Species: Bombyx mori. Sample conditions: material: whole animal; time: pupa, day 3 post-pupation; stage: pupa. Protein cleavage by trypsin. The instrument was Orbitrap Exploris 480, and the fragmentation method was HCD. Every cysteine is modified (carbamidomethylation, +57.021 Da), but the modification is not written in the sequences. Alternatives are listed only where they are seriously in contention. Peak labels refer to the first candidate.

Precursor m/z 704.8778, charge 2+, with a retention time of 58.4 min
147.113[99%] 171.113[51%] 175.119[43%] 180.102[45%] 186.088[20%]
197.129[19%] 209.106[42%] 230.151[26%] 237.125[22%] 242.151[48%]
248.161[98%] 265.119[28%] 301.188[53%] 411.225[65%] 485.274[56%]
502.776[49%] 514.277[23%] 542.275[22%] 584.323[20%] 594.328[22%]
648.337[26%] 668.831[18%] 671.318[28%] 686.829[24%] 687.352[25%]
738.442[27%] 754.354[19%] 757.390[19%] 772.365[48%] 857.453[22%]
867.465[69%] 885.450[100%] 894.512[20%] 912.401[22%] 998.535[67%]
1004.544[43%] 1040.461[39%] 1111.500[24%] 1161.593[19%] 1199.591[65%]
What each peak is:
y1: 147.113
b2: 171.113
y2-H2O: 230.151
YT-CO internal: 237.125
b3: 242.151
y2: 248.161
YT internal: 265.119
y3: 411.225
y8++: 502.776
a5: 514.277
b5: 542.275
y11++: 648.337
b6: 671.318
y6: 738.442
b7-H2O: 754.354
b7: 772.365
a8: 857.453
b8: 885.450
b9: 998.535
y8: 1004.544
b10: 1161.593
Suggested sequence: LGAYHETLIYTK 0.99
PTMs: none
Chemical formula: C66H101N15O19
Intensity explained: 59%
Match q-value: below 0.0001
Observed mass: 1407.741 Da
Order not fixed by the main ion series: none